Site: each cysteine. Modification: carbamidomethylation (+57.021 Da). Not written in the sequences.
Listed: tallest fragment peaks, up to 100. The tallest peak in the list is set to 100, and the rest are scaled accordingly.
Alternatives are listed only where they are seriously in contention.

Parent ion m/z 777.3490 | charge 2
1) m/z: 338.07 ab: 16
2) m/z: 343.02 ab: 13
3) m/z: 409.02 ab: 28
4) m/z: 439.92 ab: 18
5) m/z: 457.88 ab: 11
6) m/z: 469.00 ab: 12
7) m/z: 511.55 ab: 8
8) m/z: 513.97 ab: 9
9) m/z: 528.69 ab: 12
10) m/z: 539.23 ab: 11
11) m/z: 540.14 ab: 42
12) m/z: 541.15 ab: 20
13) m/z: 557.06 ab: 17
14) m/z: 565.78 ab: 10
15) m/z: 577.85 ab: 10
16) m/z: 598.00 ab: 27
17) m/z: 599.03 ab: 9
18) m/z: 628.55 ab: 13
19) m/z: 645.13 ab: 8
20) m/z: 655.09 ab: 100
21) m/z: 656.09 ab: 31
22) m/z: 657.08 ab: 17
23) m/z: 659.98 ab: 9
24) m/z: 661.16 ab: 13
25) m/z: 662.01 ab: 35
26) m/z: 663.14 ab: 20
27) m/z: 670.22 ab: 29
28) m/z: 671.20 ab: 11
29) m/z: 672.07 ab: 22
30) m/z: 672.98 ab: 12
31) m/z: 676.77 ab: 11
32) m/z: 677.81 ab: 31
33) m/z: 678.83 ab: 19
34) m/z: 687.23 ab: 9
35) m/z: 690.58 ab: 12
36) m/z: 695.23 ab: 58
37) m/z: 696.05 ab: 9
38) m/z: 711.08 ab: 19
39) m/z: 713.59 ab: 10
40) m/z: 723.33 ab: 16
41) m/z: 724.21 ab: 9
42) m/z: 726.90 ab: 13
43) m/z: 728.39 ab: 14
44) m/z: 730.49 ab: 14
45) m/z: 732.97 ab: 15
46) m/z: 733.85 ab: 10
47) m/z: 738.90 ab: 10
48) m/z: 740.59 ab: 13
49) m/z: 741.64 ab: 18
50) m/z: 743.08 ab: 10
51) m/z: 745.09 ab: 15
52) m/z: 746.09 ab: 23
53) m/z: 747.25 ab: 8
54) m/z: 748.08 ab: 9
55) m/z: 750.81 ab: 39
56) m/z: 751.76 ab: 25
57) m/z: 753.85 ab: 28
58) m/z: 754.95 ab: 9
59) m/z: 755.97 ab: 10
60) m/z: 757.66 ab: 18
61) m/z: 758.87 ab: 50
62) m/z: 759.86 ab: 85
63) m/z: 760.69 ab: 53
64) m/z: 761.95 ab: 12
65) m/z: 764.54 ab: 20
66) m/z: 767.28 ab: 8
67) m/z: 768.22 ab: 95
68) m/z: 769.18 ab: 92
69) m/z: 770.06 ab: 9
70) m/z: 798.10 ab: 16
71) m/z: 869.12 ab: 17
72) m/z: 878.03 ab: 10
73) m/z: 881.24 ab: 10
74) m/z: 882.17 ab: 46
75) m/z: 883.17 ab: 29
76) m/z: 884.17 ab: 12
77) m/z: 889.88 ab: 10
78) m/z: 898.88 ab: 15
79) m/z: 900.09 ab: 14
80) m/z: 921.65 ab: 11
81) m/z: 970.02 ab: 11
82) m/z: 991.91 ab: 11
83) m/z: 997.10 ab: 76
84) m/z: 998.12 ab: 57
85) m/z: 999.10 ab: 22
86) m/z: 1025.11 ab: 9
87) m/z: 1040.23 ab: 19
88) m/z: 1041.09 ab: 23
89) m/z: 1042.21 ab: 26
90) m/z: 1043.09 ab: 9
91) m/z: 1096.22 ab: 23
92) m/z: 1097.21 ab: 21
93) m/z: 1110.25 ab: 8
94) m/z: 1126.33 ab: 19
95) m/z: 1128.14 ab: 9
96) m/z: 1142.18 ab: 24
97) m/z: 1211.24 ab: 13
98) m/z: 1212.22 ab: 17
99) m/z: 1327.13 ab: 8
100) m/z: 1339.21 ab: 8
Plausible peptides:
1) VGADDVDNIDMAYR | 0.99
Share of listed intensity explained: 26% | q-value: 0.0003 | Order taken from the database: V1-D4, N8-I9, Y13-R14
Matched peaks:
655.09 y5
997.10 y8
998.12 y8+i
882.17 y7
540.14 y4
656.09 y5+i
883.17 y7+i
409.02 y3
672.07 b7
541.15 y4+i
439.92 b5-H2O
557.06 b6
338.07 y2
343.02 b4
672.98 b7+i
457.88 b5
881.24 b9-H2O

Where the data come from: Peptides were generated by digestion with trypsin. Ion dissociation was performed by CID. Expect fragment mass errors of up to 0.5 m/z.